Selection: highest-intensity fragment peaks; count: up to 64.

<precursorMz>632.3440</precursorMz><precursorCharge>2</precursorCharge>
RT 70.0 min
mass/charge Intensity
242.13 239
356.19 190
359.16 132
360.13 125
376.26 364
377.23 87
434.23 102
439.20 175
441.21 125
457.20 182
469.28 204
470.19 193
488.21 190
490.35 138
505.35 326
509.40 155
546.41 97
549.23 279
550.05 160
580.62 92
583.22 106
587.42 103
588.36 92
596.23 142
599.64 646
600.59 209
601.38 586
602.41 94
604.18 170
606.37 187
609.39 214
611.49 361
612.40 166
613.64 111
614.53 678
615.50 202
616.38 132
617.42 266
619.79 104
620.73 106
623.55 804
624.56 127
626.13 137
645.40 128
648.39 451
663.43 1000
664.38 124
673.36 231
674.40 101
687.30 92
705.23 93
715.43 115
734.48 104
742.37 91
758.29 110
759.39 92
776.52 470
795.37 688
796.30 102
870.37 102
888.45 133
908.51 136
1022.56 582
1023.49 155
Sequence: MDLQIGTEK(tmt)
Posterior probability: 0.99
Lower-ranked matches: none
Chemical formula: C51[13C]4H95N12[15N]O18S
Theoretical neutral mass: 1262.6743 Da
Error: -0.7 ppm
Backbone bonds with an ion: 6 of 8
Protein: Zinc finger protein 638 (ZNF638, Q14966)
Location: 1322-1330
Measured neutral mass: 1262.673 Da
Assignments: y1 at 376.26; y2 at 505.35; y3 at 606.37; y4 at 663.43; y5 at 776.52; y7 2+ at 509.40; b4 at 488.21; b5 at 601.38; b8 at 888.45; y4-H2O at 645.40; b7-NH3 at 742.37; b8-H2O at 870.37; parent-H2O 2+ at 623.55; y1 isotope at 377.23; b5 isotope at 602.41; y4 isotope at 664.38

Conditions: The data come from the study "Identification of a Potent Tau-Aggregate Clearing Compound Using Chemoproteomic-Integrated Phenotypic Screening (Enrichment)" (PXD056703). Sample organism: Homo sapiens. Recorded for this sample: strain: SH-SY5Y; material: cell lysate; extract: streptavidin enrichment of probe-labelled proteins. Digestion protease: trypsin. The measurements used Orbitrap Fusion Lumos as the mass spectrometer and CID for fragmentation. MS2 resolution: low (0.5 m/z tolerance).